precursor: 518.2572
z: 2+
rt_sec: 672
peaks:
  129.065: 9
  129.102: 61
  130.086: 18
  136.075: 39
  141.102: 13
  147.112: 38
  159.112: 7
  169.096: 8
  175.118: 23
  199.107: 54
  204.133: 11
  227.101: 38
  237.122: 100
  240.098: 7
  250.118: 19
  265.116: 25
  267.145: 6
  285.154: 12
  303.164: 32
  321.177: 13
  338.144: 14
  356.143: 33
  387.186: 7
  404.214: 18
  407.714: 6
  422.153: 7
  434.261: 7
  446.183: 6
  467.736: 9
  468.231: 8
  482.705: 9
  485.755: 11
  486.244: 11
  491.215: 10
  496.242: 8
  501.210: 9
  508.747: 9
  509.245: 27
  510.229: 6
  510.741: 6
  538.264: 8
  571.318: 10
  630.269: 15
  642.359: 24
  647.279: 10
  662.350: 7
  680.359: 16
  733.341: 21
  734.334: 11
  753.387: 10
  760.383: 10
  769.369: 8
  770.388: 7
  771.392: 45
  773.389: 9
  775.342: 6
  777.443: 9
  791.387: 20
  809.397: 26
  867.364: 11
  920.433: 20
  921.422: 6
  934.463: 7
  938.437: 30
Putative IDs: {"TYEAHISSK": "99%"}
Chemical formula: C45H70N12O16; Calculated monoisotopic mass: 1034.5033 Da; Mass error: -3.3 ppm; Cleavages seen: 7 of 8; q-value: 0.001; From protein: CED-5 (ced-5, G5EEN3); Measured neutral mass: 1034.500 Da
Assignments:
- y1-H2O, 129.10
- y1-NH3, 130.09
- imm. Y, 136.08
- y1, 147.11
- a2, 237.12
- b2, 265.12
- y3-H2O, 303.16
- y3, 321.18
- EAH internal, 338.14
- y4, 434.26
- y8^2+, 467.74
- YEAH internal, 501.21
- p-H2O^2+, 509.25
- y5, 571.32
- y6, 642.36
- y7-H2O, 753.39
- y7, 771.39
- y8, 934.46

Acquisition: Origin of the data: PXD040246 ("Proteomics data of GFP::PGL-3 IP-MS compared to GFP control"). The biological material was derived from Caenorhabditis elegans. The sample: material: embryos; treatment: heat stress (26 °C); extract: GFP-Trap immunoprecipitation. Proteins were digested with trypsin. Precursors were fragmented using HCD; instrument: Orbitrap Exploris 480.